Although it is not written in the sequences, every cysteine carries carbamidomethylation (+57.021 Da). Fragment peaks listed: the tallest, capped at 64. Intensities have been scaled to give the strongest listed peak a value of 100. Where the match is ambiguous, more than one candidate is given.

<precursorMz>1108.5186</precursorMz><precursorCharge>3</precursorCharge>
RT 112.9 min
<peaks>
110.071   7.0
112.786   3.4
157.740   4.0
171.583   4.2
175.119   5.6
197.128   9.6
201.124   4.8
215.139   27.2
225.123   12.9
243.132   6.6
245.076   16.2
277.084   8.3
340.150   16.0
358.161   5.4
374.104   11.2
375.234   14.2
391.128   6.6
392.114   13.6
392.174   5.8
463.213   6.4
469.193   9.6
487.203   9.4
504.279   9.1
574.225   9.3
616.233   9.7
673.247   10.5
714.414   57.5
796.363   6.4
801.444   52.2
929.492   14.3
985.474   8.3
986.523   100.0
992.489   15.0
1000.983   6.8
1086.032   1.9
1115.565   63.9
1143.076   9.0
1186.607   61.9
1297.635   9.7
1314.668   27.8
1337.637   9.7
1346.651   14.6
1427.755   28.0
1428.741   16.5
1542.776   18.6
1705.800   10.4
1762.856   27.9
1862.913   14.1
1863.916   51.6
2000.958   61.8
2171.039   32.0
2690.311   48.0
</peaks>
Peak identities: y1 (175.119), y3 (375.234), y4 (504.279), y6 (714.414), y7 (801.444), y8 (929.492), y9 (986.523), y10 (1115.565), y11 (1186.607), y12 (1314.668), y13 (1427.755), y14 (1542.776), y16 (1762.856), y17 (1863.916), y18 (2000.958), y18++ (1000.983), y20 (2171.039), y20++ (1086.032), y25 (2690.311), b2 (243.132), b3 (358.161), b4 (487.203), y12-NH3 (1297.635), y18-NH3++ (992.489), b2-H2O (225.123), b3-H2O (340.150), b4-H2O (469.193), b5-H2O (616.233), b6-H2O (673.247), a2 (215.139), internal-SL (201.124), internal-DE (245.076), internal-EM(+15.99) (277.084), internal-DEM(+15.99)-H2O (374.104), internal-M(+15.99)GAD (391.128), internal-DEM(+15.99) (392.114), H immonium (110.071)
Leading candidate: ELDEM(+15.99)GADYIAVHTGYDLQAEGQSPLESLR
ID confidence: very high, 99%
Alternative assignments: none found
Mods: oxidation on M5
Calculated monoisotopic mass: 3322.5300 Da
Error: +1.2 ppm
Explained intensity: 87%
Bond coverage: 20 of 29
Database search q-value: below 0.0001
Species: Staphylococcus aureus
Measured neutral mass: 3322.534 Da

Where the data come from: Sample organism: Staphylococcus aureus. Enzyme used for proteolysis: trypsin. The instrument in this experiment was Orbitrap Fusion Lumos.